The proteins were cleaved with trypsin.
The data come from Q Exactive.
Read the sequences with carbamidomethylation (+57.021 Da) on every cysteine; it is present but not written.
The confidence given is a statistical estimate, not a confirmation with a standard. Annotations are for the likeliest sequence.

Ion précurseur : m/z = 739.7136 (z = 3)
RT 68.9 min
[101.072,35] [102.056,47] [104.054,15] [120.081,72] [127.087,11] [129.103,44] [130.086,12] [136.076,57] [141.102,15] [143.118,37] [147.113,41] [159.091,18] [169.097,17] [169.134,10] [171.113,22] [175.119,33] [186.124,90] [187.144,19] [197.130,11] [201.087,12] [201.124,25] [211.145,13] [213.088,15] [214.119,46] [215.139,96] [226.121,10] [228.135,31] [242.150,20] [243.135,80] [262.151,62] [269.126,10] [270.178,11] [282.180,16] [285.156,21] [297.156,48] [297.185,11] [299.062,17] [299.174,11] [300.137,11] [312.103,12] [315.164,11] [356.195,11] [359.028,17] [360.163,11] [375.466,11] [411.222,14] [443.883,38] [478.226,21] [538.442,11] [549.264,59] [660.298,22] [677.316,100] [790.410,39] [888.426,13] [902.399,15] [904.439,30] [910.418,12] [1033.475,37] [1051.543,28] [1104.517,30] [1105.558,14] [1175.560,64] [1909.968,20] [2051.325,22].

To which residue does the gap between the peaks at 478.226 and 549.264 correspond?
It works out to 71.038, which fits alanine (A) (residue mass 71.037).

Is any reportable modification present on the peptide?
No modification to report.

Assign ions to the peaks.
{"175.119": "y1 +R", "262.151": "y2 +S", "478.226": "y4 +SE", "549.264": "y5 +A", "677.316": "y6 +Q", "790.410": "y7 +L", "904.439": "y8 +N", "1033.475": "y9 +E", "1104.517": "y10 +A", "1175.560": "y11 +A", "243.135": "b2 +LE", "660.298": "y6-NH3", "215.139": "a2", "242.150": "internal-VAA", "285.156": "internal-GIN", "356.195": "internal-NLQ", "101.072": "Q immonium", "102.056": "E immonium", "104.054": "M immonium"}

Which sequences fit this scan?
LEMSVVGINVAAENLQASESR
How sure: almost certain

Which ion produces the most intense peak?
The peak at m/z 677.316 is the ion y6, which here means the last 6 residues (QASESR), charge 1+.

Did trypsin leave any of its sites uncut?
No.

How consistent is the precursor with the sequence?
Error in ppm: +3.7 (calculated m/z 739.7108).

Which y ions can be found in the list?
y1, y2, y4, y5, y6, y7, y8, y9, y10 and y11.